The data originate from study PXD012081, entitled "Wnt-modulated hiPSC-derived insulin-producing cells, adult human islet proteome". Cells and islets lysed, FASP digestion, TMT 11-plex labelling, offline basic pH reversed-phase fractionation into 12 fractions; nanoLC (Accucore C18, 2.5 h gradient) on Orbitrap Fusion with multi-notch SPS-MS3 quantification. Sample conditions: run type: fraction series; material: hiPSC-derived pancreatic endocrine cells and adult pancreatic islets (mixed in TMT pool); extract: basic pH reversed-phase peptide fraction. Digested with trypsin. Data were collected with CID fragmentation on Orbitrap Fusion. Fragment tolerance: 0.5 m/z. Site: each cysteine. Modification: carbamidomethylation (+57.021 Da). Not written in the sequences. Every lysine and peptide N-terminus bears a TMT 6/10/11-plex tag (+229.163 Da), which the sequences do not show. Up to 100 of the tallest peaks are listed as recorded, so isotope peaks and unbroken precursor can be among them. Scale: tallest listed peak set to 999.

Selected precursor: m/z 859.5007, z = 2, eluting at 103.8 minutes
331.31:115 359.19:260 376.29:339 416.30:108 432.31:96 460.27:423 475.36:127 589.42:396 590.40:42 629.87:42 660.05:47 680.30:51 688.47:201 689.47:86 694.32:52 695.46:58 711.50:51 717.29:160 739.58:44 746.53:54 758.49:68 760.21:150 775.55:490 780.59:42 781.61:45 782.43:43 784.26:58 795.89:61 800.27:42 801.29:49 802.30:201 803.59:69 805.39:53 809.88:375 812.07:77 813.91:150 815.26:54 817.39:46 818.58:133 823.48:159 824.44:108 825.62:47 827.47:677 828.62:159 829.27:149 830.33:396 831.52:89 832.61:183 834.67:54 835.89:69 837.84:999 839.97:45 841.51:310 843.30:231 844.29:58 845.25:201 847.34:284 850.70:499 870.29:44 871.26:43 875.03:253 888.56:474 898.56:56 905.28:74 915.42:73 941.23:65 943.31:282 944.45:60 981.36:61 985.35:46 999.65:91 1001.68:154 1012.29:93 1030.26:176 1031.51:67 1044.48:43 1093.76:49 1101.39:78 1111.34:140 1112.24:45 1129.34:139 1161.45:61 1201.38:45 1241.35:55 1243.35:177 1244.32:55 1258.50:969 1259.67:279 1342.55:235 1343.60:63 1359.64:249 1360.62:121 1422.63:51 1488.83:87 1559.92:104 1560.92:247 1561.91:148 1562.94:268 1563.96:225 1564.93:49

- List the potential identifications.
  ETPCILSVNVK
Confidence: firm
Lower-ranked matches: -

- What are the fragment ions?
  y9 1258.50 | p-H2O^2 850.70 | y5 775.55 | y6 888.56 | b2 460.27 | y3 589.42 | b5 830.33 | y1 376.29 | b6 943.31 | y9+i 1259.67 | b1 359.19 | y10 1359.64 | y4 688.47 | b4 717.29 | y7 1001.68 | y2 475.36 | y10+i 1360.62 | a1 331.31 | a2 432.31 | b5+i 831.52 | y4+i 689.47 | y5-NH3 758.49 | b6+i 944.45 | y9^2 629.87 | y3+i 590.40

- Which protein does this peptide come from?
  Activating transcription factor 7-interacting protein 1 (ATF7IP, Q6VMQ6), residues 90 to 100.

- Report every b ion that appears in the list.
  b1, b2, b4, b5 and b6.

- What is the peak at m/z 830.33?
  m/z 830.33: b5, the first 5 residues (ETPCI), charge 1+.

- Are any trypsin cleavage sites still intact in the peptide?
  No, none.